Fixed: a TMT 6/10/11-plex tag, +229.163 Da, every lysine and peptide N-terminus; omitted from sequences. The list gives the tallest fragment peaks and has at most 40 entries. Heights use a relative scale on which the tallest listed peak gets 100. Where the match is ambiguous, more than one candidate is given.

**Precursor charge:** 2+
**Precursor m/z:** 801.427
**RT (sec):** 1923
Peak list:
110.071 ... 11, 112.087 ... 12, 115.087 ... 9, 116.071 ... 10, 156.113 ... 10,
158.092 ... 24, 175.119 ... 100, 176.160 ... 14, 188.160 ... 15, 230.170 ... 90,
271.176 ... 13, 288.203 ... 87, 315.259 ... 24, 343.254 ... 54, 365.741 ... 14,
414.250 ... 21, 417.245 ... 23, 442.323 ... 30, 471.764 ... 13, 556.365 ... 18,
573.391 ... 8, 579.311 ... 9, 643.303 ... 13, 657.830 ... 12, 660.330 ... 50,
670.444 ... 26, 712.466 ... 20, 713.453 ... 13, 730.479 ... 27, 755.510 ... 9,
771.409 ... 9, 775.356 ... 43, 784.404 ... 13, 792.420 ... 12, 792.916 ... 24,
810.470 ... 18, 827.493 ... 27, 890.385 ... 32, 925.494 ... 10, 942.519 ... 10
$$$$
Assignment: LVNRDDNEELR
Estimated confidence: secure, 99%
Modified residues: only the fixed ones | Backbone bonds with an ion: 9 of 10 | Measured neutral mass: 1600.839 Da | Cleavage: one end was not made by the enzyme
Annotated peaks: 112.087 Imm-R-NH3 | 158.092 y1-NH3 | 175.119 y1 | 230.170 whole tag | 271.176 y2-NH3 | 288.203 y2 | 315.259 a1 | 343.254 b1 | 414.250 b5²⁺ | 417.245 y3 | 442.323 b2 | 471.764 b6²⁺ | 556.365 b3 | 643.303 y5-NH3 | 657.830 b9²⁺ | 660.330 y5 | 712.466 b4 | 775.356 y6 | 792.420 precursor-H2O²⁺ | 792.916 precursor-NH3²⁺ | 810.470 b5-NH3 | 827.493 b5 | 890.385 y7 | 925.494 b6-NH3 | 942.519 b6

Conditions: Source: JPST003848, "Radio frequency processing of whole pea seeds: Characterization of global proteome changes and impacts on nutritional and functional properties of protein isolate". Derived from Lathyrus oleraceus subsp. oleraceus. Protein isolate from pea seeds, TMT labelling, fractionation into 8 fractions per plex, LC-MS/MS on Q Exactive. Peptides were generated by digestion with trypsin. For these measurements the instrument was Q Exactive and fragmentation was done by HCD.